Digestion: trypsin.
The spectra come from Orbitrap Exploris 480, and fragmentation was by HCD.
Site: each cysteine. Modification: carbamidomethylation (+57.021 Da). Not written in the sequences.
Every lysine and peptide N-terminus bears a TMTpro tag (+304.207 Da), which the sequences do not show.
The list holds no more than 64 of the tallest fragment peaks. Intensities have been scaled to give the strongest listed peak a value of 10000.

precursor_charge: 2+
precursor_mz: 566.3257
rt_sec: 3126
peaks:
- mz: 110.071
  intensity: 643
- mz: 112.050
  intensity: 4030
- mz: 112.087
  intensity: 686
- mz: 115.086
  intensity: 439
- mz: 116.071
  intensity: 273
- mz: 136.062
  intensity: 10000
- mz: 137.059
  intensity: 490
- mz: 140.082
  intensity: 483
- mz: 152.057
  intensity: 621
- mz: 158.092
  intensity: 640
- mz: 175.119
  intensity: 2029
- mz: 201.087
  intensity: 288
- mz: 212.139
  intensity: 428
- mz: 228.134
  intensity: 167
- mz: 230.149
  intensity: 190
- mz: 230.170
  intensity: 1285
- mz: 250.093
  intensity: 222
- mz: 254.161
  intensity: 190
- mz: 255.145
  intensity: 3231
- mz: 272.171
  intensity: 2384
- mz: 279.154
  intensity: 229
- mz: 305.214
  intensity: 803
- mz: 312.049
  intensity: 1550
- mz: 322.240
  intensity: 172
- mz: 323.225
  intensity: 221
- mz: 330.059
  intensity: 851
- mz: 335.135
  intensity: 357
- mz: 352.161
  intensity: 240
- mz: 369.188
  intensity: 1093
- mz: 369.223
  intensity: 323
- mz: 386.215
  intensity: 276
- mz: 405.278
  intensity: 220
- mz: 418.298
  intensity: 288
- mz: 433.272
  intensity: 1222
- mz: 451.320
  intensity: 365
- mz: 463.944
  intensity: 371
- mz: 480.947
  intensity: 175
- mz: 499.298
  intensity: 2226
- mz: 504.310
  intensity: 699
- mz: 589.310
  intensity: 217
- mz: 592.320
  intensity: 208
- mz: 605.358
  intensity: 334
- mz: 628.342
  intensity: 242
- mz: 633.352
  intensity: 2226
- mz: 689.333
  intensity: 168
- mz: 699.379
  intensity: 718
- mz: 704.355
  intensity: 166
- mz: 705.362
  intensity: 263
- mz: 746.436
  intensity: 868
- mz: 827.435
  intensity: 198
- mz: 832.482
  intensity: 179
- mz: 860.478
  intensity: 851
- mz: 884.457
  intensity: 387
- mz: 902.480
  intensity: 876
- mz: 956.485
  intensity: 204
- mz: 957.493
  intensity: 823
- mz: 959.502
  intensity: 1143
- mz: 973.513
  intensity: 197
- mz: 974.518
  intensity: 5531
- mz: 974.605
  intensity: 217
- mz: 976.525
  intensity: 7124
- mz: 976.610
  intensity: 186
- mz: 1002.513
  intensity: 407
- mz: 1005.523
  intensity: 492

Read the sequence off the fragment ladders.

For precursor m/z 566.3257 and charge 2+: neutral mass 1130.637 Da.

y series from the C-terminal end, starting value H2O + H+ (19.018):
y1 175.119: +156.101 = R
y2 272.171: +97.052 = P
y3 386.215: +114.044 = N
y4 499.298: +113.083 = L/I
y5 628.342: +129.044 = E
y6 699.379: +71.037 = A
From the final y ion to the full peptide (MH+): 432.27 = Q with the terminal +304.21

Reading the b ions from the N-terminus, with a proton (1.007) as the start:
b1 433.272: +432.265 = Q with the terminal +304.21
b2 504.310: +71.038 = A
b3 633.352: +129.042 = E
b4 746.436: +113.084 = L/I
b5 860.478: +114.042 = N
The last b ion falls 253.16 short of MH+ minus water, which corresponds to possibly P + R (order not shown)

Record: peptide QAELNPR, matched; mass 1130.637 Da, calculated. The mass differences alone cannot distinguish L from I.

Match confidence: near certain
Fragment annotation: y1 (175.119), y2 (272.171), y3 (386.215), y4 (499.298), y5 (628.342), y6 (699.379), b1 (433.272), b2 (504.310), b3 (633.352), b4 (746.436), b5 (860.478), y1-NH3 (158.092), y2-H2O (254.161), y2-NH3 (255.145), y3-NH3 (369.188), a1 (405.278), a3 (605.358), a5 (832.482), imm. R-NH3 (112.087), whole tag (305.214)